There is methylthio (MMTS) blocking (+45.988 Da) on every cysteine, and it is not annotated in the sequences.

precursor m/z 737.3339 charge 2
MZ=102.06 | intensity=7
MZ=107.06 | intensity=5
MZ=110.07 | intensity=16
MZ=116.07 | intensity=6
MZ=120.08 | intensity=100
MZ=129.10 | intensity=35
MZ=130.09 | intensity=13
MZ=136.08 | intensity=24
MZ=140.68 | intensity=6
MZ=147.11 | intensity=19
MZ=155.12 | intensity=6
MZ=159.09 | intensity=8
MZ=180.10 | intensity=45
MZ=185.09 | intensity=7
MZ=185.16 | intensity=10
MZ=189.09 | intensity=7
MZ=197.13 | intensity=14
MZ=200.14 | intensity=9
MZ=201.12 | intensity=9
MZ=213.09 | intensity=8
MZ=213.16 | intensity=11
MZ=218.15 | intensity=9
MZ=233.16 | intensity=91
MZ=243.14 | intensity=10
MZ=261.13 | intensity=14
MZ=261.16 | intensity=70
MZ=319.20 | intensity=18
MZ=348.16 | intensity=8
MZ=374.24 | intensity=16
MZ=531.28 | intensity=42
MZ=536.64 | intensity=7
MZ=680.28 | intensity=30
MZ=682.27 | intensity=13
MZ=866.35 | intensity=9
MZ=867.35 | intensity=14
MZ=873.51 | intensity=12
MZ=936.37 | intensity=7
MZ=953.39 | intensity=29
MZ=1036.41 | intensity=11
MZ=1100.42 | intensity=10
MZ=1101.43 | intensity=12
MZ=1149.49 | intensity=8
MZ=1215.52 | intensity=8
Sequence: LFLM[+15.9949]SWCPDTAK (high, 99%)
PTMs: oxidation on M4
Chemical formula: C66H100N14O18S3
Share of listed intensity explained: 68%
Bond coverage: 9 of 11
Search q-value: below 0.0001
Source protein: Cofilin/actin-depolymerizing factor homolog isoform X1 (LOC103509384, A0A1S3D1A8)
Protein positions: 89-100
Neutral mass: 1472.653 Da
Annotated peaks:
MZ=102.06 | intensity=7 | id=unknown
MZ=107.06 | intensity=5 | id=unknown
MZ=110.07 | intensity=16 | id=unknown
MZ=116.07 | intensity=6 | id=unknown
MZ=120.08 | intensity=100 | id=imm. F
MZ=129.10 | intensity=35 | id=y(1)-H2O
MZ=130.09 | intensity=13 | id=y(1)-NH3
MZ=136.08 | intensity=24 | id=unknown
MZ=140.68 | intensity=6 | id=unknown
MZ=147.11 | intensity=19 | id=y(1)
MZ=155.12 | intensity=6 | id=unknown
MZ=159.09 | intensity=8 | id=imm. W
MZ=180.10 | intensity=45 | id=unknown
MZ=185.09 | intensity=7 | id=int. PD-CO
MZ=185.16 | intensity=10 | id=unknown
MZ=189.09 | intensity=7 | id=unknown
MZ=197.13 | intensity=14 | id=unknown
MZ=200.14 | intensity=9 | id=y(2)-H2O
MZ=201.12 | intensity=9 | id=y(2)-NH3
MZ=213.09 | intensity=8 | id=int. PD
MZ=213.16 | intensity=11 | id=unknown
MZ=218.15 | intensity=9 | id=y(2)
MZ=233.16 | intensity=91 | id=a(2)
MZ=243.14 | intensity=10 | id=unknown
MZ=261.13 | intensity=14 | id=int. LM[+15.9949]
MZ=261.16 | intensity=70 | id=b(2)
MZ=319.20 | intensity=18 | id=y(3)
MZ=348.16 | intensity=8 | id=unknown
MZ=374.24 | intensity=16 | id=b(3)
MZ=531.28 | intensity=42 | id=y(5)
MZ=536.64 | intensity=7 | id=unknown
MZ=680.28 | intensity=30 | id=y(6)
MZ=682.27 | intensity=13 | id=unknown
MZ=866.35 | intensity=9 | id=y(7)
MZ=867.35 | intensity=14 | id=unknown
MZ=873.51 | intensity=12 | id=unknown
MZ=936.37 | intensity=7 | id=y(8)-NH3
MZ=953.39 | intensity=29 | id=y(8)
MZ=1036.41 | intensity=11 | id=unknown
MZ=1100.42 | intensity=10 | id=y(9)
MZ=1101.43 | intensity=12 | id=unknown
MZ=1149.49 | intensity=8 | id=unknown
MZ=1215.52 | intensity=8 | id=unknown

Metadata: Source species: Diaphorina citri. Digest: trypsin. Source instrument: Q Exactive.